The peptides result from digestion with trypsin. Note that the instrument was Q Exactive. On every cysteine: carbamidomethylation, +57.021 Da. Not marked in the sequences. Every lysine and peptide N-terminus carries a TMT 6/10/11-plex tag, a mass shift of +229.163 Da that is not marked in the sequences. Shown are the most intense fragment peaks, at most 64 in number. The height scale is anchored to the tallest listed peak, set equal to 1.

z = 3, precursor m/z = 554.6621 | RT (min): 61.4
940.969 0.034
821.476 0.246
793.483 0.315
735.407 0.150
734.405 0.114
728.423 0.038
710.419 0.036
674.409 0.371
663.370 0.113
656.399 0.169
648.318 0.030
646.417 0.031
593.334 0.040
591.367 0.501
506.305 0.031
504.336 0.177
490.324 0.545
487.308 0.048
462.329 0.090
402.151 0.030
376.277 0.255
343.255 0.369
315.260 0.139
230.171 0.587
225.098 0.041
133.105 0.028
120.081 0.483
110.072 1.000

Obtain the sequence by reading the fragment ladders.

The precursor's neutral mass is 1660.964 Da, given m/z 554.6621 and charge 3+.

From the C-terminus, the y series, with water plus one proton (19.018) as its origin:
y1 376.277: +357.259 = K(+229.16)
y2 504.336: +128.059 = Q
y3 591.367: +87.031 = S
y4 728.423: +137.056 = H
Whole peptide (MH+) minus the last y ion: 933.55 = a gap of unknown composition

b series | from N-terminus | start H+ (1.007):
b1 343.255: +342.248 = L/I with the terminal +229.16
b2 490.324: +147.069 = F
b4 674.409: +184.085 = a gap (could be P + S, in either order)
b5 821.476: +147.067 = F

Joining the ladders at b 821.476 and y 728.423: 113.08 = L/I

Combined: LF[184.085]FLHSQK. These steps give only the mass of each gap. L = Leu or Ile.

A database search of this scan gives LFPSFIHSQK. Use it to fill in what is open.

PS weighs 184.085, for the gap of 184.085.
The whole peptide comes to 1660.971 Da, against 1660.964 measured.

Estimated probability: 0.99
Ions assigned: imm. H at 110.07; imm. F at 120.08; int HS at 225.10; intact tag at 230.17; a1 at 315.26; b1 at 343.26; y1 at 376.28; a2 at 462.33; y2-NH3 at 487.31; b2 at 490.32; y2 at 504.34; y3 at 591.37; a4 at 646.42; b4-H2O at 656.40; b4 at 674.41; y4-H2O at 710.42; y4 at 728.42; a5 at 793.48; b5 at 821.48